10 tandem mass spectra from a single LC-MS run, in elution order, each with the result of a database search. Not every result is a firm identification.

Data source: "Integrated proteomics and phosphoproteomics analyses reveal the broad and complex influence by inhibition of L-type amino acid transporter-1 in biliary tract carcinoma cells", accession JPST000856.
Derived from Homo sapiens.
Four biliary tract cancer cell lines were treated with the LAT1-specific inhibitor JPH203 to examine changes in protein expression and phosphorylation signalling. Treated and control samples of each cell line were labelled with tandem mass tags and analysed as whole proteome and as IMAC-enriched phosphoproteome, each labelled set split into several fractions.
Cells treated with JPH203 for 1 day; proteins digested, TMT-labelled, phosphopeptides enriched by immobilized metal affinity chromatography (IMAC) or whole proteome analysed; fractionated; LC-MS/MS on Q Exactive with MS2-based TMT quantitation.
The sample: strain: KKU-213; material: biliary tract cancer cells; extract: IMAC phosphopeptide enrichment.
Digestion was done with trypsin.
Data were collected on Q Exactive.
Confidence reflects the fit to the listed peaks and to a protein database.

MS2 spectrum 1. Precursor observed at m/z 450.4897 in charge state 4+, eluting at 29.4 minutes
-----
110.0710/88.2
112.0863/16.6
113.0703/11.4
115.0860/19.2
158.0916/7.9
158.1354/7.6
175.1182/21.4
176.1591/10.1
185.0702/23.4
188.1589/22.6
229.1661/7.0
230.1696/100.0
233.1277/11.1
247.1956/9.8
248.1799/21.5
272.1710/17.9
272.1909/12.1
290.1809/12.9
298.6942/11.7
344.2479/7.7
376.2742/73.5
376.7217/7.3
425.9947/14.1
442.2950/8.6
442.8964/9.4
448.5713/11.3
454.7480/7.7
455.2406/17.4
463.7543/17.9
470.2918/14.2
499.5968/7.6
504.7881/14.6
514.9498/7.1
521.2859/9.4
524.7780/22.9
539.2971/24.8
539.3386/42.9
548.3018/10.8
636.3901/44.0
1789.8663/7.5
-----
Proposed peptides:
- [TMT6plex]-RTHS[Phospho]SERPYK[TMT6plex] 75%
- [TMT6plex]-RTHSS[Phospho]ERPYK[TMT6plex] 15%
- [TMT6plex]-RT[Phospho]HSSERPYK[TMT6plex] 5%
Source protein: Zinc finger protein 319 (ZNF319, Q9P2F9)
Protein positions: 250-259
Ion assignments (first sequence):
376.2742: y1
539.3386: y2
636.3901: y3
504.7881: y6(2+)
539.2971: y7-H3PO4(2+)
470.2918: b2-NH3
455.2406: b6-H3PO4(2+)
425.9947: prec-H3PO4(4+)
110.0710: imm. H
112.0863: imm. R-NH3
230.1696: whole tag

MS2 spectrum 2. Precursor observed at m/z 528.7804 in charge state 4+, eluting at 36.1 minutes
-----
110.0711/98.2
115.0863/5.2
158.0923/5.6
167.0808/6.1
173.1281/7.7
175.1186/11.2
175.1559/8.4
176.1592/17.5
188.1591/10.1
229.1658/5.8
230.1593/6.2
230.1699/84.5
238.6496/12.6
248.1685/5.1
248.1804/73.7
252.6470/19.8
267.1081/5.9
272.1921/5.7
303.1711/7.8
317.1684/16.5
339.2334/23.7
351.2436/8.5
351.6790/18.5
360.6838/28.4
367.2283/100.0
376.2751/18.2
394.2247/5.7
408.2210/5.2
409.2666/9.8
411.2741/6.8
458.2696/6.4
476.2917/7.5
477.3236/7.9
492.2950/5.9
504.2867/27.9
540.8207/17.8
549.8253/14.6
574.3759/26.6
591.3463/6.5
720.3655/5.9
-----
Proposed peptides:
- [TMT6plex]-HHESITPPSRS[Phospho]PTK[TMT6plex] 70%
- [TMT6plex]-HHESITPPS[Phospho]RSPTK[TMT6plex] 15%
- [TMT6plex]-HHESIT[Phospho]PPSRSPTK[TMT6plex] 10%
Source protein: Structure-specific endonuclease subunit SLX4 (SLX4, Q8IY92)
Protein positions: 1671-1684
Ion assignments (first sequence):
376.2751: y1
477.3236: y2
574.3759: y3
367.2283: b1
504.2867: b2
252.6470: b2(2+)
317.1684: b3(2+)
720.3655: b4
360.6838: b4(2+)
230.1593: y2-H2O(2+)
492.2950: y7-H3PO4(2+)
540.8207: y8-H3PO4(2+)
591.3463: y9-H3PO4(2+)
351.6790: b4-H2O(2+)
408.2210: b5-H2O(2+)
339.2334: a1
476.2917: a2
267.1081: HE internal
110.0711: imm. H
230.1699: whole tag

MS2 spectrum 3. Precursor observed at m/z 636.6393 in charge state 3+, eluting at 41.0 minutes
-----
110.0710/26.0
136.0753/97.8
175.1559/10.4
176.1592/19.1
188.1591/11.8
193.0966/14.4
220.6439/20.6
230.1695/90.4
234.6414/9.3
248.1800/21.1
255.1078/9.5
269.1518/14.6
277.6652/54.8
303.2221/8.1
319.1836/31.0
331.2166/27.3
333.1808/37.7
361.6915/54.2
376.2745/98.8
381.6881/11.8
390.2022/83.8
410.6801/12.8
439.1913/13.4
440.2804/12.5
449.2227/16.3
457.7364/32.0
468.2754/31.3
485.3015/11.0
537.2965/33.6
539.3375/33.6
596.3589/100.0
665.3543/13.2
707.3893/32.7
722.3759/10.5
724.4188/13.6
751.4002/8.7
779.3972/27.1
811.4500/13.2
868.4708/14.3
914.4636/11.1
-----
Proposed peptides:
- [TMT6plex]-THS[Phospho]QGGYGSQGYK[TMT6plex] 99%
Modified residues: a TMT 6/10/11-plex tag on the N-terminus, phosphorylation on S3 and a TMT 6/10/11-plex tag on K13
Error: -1.0 ppm
Cleavages seen: 10 of 12
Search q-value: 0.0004
Source protein: Phenylalanine--tRNA ligase alpha subunit (FARSA, Q9Y285)
Protein positions: 299-311
Order not shown by the fragments: S3-G5
Ion assignments:
376.2745: y1
539.3375: y2
596.3589: y3
724.4188: y4
811.4500: y5
868.4708: y6
331.2166: b1
468.2754: b2
234.6414: b2(2+)
410.6801: b5(2+)
439.1913: b6(2+)
707.3893: y4-NH3
537.2965: b3-H3PO4
269.1518: b3-H3PO4(2+)
665.3543: b4-H3PO4
333.1808: b4-H3PO4(2+)
722.3759: b5-H3PO4
361.6915: b5-H3PO4(2+)
779.3972: b6-H3PO4
390.2022: b6-H3PO4(2+)
303.2221: a1
440.2804: a2
110.0710: imm. H
136.0753: imm. Y
230.1695: whole tag

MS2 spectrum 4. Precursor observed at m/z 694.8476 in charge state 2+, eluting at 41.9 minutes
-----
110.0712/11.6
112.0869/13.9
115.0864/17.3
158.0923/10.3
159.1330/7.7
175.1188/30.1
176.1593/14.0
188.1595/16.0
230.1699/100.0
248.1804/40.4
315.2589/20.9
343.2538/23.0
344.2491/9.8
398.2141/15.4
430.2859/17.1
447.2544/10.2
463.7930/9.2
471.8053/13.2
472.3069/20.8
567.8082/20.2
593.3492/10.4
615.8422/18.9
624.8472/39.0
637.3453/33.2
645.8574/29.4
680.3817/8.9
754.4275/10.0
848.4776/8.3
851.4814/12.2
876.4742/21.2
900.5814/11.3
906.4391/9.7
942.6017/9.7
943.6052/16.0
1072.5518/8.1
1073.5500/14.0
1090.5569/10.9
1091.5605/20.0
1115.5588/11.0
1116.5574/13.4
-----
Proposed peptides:
- [TMT6plex]-LSYSGRPGS[Phospho]R 99%
Modified residues: a TMT 6/10/11-plex tag on the N-terminus and phosphorylation on S9
Error: -0.4 ppm
Cleavages seen: 6 of 9
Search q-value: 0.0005
Source protein: PDZ and LIM domain protein 2 (PDLIM2, Q96JY6)
Protein positions: 170-179
Order not shown by the fragments: G5-R6, P7-S9
Ion assignments:
175.1188: y1
343.2538: b1
430.2859: b2
593.3492: b3
680.3817: b4
447.2544: b6(2+)
158.0923: y1-NH3
398.2141: y4-H3PO4
876.4742: b6-NH3
315.2589: a1
645.8574: prec-H3PO4(2+)
112.0869: imm. R-NH3
230.1699: whole tag

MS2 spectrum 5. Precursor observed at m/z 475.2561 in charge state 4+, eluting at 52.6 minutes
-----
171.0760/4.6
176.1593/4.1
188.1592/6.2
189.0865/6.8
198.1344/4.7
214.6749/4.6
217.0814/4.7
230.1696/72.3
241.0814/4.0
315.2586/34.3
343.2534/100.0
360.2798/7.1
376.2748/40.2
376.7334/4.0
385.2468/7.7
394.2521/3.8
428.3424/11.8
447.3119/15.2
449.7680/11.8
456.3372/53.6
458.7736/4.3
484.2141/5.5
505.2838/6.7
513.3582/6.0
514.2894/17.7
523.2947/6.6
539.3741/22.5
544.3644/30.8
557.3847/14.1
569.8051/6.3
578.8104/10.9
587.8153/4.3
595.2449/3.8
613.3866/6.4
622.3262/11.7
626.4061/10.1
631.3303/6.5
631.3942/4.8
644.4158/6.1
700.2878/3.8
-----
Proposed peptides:
- [TMT6plex]-LITSEEERS[Phospho]PAK[TMT6plex] 95%
Modified residues: a TMT 6/10/11-plex tag on the N-terminus, phosphorylation on S9 and a TMT 6/10/11-plex tag on K12
Error: -0.6 ppm
Cleavages seen: 7 of 11
Source protein: TP53-binding protein 1 (TP53BP1, Q12888)
Protein positions: 1670-1681
Order not shown by the fragments: E5-S9
Ion assignments:
376.2748: y1
447.3119: y2
544.3644: y3
343.2534: b1
456.3372: b2
557.3847: b3
644.4158: b4
613.3866: y4-H3PO4
385.2468: y5-H3PO4(2+)
449.7680: y6-H3PO4(2+)
514.2894: y7-H3PO4(2+)
578.8104: y8-H3PO4(2+)
622.3262: y9-H3PO4(2+)
539.3741: b3-H2O
626.4061: b4-H2O
315.2586: a1
428.3424: a2
171.0760: TS-H2O internal
189.0865: TS internal
217.0814: SE internal
230.1696: whole tag

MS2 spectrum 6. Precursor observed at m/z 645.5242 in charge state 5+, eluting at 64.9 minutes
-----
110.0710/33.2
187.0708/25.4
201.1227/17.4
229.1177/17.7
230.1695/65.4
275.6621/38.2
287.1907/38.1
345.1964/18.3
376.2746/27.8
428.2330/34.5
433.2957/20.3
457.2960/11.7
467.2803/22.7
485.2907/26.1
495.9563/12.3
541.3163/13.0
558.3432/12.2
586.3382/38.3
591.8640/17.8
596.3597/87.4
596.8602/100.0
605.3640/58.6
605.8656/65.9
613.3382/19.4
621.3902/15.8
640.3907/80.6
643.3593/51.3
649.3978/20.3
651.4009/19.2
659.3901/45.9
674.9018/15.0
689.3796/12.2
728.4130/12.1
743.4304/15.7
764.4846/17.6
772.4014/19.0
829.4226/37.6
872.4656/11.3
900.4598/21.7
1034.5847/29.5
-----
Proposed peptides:
- [TMT6plex]-GPTTGEGALDLSDVHS[Phospho]PPK[TMT6plex]S[Phospho]PEGK[TMT6plex] 80%
- [TMT6plex]-GPTTGEGALDLS[Phospho]DVHSPPK[TMT6plex]S[Phospho]PEGK[TMT6plex] 20%
Source protein: Centrosomal protein 43 (CEP43, O95684)
Protein positions: 141-164
Ion assignments (first sequence):
376.2746: y1
433.2957: y2
659.3901: y4
689.3796: y8(2+)
287.1907: b1
485.2907: b3
586.3382: b4
643.3593: b5
772.4014: b6
829.4226: b7
900.4598: b8
728.4130: y5-H3PO4
591.8640: y7-H3PO4(2+)
640.3907: y8-H3PO4(2+)
467.2803: b3-H2O
457.2960: a3
558.3432: a4
872.4656: a8
187.0708: GE internal
201.1227: LS internal
229.1177: LD internal
110.0710: imm. H
230.1695: whole tag

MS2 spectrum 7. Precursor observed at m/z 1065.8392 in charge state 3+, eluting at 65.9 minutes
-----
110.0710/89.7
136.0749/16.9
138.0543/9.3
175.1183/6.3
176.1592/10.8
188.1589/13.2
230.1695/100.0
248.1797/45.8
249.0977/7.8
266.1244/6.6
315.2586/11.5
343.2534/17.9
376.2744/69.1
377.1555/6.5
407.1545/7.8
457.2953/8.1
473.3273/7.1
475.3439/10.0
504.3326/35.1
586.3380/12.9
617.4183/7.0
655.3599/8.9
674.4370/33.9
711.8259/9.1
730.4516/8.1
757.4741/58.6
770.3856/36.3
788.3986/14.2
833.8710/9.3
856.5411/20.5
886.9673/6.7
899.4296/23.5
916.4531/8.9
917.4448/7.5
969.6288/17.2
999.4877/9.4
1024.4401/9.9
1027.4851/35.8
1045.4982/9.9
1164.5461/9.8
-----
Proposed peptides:
- [TMT6plex]-LNES[Phospho]DEQHQENEGTNQLVM[Oxidation]GIQK[TMT6plex] 75%
- [TMT6plex]-LNESDEQHQENEGT[Phospho]NQLVM[Oxidation]GIQK[TMT6plex] 25%
Source protein: Transcription initiation factor TFIID subunit 7 (TAF7, Q15545)
Protein positions: 261-283
Ion assignments (first sequence):
376.2744: y1
504.3326: y2
617.4183: y3
674.4370: y4
343.2534: b1
457.2953: b2
586.3380: b3
757.4741: y5-CH4SO
856.5411: y6-CH4SO
969.6288: y7-CH4SO
655.3599: b4-H3PO4
770.3856: b5-H3PO4
899.4296: b6-H3PO4
1027.4851: b7-H3PO4
1164.5461: b8-H3PO4
315.2586: a1
266.1244: QH internal
110.0710: imm. H
230.1695: whole tag

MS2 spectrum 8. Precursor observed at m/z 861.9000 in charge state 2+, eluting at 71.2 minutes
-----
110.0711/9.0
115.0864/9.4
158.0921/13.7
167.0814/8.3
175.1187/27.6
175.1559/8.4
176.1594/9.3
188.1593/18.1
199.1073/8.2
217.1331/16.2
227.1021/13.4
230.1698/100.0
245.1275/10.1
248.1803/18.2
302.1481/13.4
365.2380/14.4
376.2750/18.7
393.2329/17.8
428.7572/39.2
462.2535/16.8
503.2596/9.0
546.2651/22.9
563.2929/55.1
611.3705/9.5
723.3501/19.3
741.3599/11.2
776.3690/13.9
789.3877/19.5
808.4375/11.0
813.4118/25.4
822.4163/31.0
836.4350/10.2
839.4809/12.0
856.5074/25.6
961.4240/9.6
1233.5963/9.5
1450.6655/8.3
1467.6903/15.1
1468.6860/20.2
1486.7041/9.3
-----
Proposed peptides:
- [TMT6plex]-YS[Phospho]SSSIPEPFGSR 60%
- [TMT6plex]-YSS[Phospho]SSIPEPFGSR 15%
- [TMT6plex]-YSSS[Phospho]SIPEPFGSR 15%
- [TMT6plex]-YSSSS[Phospho]IPEPFGSR 10%
Source protein: RelA-associated inhibitor (PPP1R13L, Q8WUF5)
Protein positions: 70-82
Ion assignments (first sequence):
175.1187: y1
563.2929: y5
789.3877: y7
393.2329: b1
158.0921: y1-NH3
245.1275: y2-NH3
302.1481: y3-NH3
546.2651: y5-NH3
462.2535: b2-H3PO4
723.3501: b5-H3PO4
836.4350: b6-H3PO4
365.2380: a1
230.1698: whole tag

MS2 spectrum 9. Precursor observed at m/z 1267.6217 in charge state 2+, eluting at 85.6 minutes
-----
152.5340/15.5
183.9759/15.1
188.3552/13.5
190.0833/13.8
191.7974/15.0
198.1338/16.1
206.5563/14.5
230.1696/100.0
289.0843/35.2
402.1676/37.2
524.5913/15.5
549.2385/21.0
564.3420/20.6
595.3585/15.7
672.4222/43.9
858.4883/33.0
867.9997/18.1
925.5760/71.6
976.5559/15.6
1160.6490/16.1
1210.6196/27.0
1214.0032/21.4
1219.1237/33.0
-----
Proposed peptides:
- [Acetyl]-MDLFGDLPEPERS[Phospho]PRPAAGK[TMT6plex] 90%
Modified residues: acetylation on the N-terminus, phosphorylation on S13 and a TMT 6/10/11-plex tag on K20
Error: +1.9 ppm
Cleavages seen: 5 of 19
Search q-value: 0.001
Source protein: Integrin-linked kinase-associated serine/threonine phosphatase 2C (ILKAP, Q9H0C8)
Protein positions: 1-20
Order not shown by the fragments: M1-D2, G5-S13, P14-R15, P16-K20
Ion assignments:
672.4222: y5
925.5760: y7
289.0843: b2
402.1676: b3
549.2385: b4
858.4883: y14-H3PO4(2+)
230.1696: whole tag

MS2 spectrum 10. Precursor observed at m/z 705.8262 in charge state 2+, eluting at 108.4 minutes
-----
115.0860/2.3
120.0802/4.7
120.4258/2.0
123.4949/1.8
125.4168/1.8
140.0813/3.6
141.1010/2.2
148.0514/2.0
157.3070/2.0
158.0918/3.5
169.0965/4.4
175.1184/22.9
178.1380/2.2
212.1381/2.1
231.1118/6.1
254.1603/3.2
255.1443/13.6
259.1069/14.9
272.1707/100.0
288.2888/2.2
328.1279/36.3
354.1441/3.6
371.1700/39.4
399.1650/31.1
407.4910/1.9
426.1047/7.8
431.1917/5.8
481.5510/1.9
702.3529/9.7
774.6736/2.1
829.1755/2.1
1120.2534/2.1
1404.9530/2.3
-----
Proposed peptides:
- [Acetyl]-GNNFSS[Phospho]IPSLPR 40%
- [Acetyl]-GNNFS[Phospho]SIPSLPR 40%
- [Acetyl]-GNNFSSIPS[Phospho]LPR 5%
Source protein: E3 ubiquitin-protein ligase NEURL1 (NEURL1, O76050)
Protein positions: 2-13
Ion assignments (first sequence):
175.1184: y1
272.1707: y2
328.1279: b3
158.0918: y1-NH3
254.1603: y2-H2O
255.1443: y2-NH3
120.0802: imm. F